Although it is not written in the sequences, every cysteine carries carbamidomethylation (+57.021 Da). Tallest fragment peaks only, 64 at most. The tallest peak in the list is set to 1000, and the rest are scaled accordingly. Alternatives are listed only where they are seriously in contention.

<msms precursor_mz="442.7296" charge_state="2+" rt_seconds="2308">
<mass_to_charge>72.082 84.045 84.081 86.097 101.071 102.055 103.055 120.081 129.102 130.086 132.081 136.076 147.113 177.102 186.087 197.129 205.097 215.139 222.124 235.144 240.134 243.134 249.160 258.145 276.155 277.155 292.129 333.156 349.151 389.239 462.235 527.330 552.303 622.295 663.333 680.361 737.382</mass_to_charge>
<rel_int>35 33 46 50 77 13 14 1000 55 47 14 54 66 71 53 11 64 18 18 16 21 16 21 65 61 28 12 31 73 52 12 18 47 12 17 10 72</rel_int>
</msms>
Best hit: FGQYLEK (prob. 99%)
PTMs: none
Chemical formula: C42H61N9O12
Mass error: +0.8 ppm
Share of listed intensity explained: 93%
From protein: Alpha-1,4 glucan phosphorylase (pygl, A0A8C4IMS3)
Observed mass: 883.445 Da
Order taken from the database: none
Ion assignments:
84.045 → Imm-E-H2O
84.081 → Imm-K-NH3
86.097 → Imm-L/I
101.071 → Imm-Q
102.055 → Imm-E
120.081 → Imm-F
129.102 → y1-H2O
130.086 → y1-NH3
136.076 → Imm-Y
147.113 → y1
177.102 → a2
186.087 → int GQ
205.097 → b2
215.139 → int LE-CO
243.134 → int LE
249.160 → int YL-CO
258.145 → y2-H2O
276.155 → y2
277.155 → int YL
292.129 → int QY
333.156 → b3
349.151 → int GQY
389.239 → y3
462.235 → int GQYL
552.303 → y4
663.333 → y5-NH3
680.361 → y5
737.382 → y6

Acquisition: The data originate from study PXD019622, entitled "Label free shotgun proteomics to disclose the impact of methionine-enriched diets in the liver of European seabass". Organism: Dicentrarchus labrax. Experimental condition: material: liver; time: 85 days of feeding. Peptides were generated by digestion with trypsin. The measurements were made on Q Exactive.